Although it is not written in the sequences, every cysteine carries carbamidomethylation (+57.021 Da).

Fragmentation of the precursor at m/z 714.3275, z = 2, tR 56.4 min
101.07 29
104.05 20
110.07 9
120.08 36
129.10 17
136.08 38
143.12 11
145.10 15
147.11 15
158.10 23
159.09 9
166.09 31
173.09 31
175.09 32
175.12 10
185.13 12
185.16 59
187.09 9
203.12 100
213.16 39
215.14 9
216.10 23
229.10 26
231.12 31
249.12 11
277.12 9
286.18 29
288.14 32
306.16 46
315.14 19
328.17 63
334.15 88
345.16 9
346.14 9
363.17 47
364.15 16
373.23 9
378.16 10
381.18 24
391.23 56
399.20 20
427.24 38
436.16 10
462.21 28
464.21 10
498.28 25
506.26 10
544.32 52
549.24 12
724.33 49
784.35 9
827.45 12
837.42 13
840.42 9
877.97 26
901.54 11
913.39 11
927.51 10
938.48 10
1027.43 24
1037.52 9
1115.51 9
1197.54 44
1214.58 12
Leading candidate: MVGLNEDYDPFK
Assignment confidence: 99%
Molecular formula: C64H94N14O21S | Precursor mass error: -2.4 ppm | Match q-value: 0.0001 | Measured neutral mass: 1426.640 Da | Residues the ladder does not order: M1-V2, D7-Y8, P10-F11
Fragment ions: 104.05 is M immonium, 120.08 is F immonium, 129.10 is y1-H2O, 136.08 is Y immonium, 147.11 is y1, 203.12 is a2, 231.12 is b2, 288.14 is b3, 391.23 is y3, 506.26 is y4, 784.35 is y6, 913.39 is y7, 1027.43 is y8, 1197.54 is y10

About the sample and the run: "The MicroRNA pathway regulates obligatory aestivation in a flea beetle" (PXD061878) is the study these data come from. The analysed material came from Psylliodes chrysocephalus. Sample conditions: material: whole body, adult females (pool of 4). Enzyme used for proteolysis: trypsin. Tandem mass spectra were obtained on Q Exactive by means of HCD fragmentation.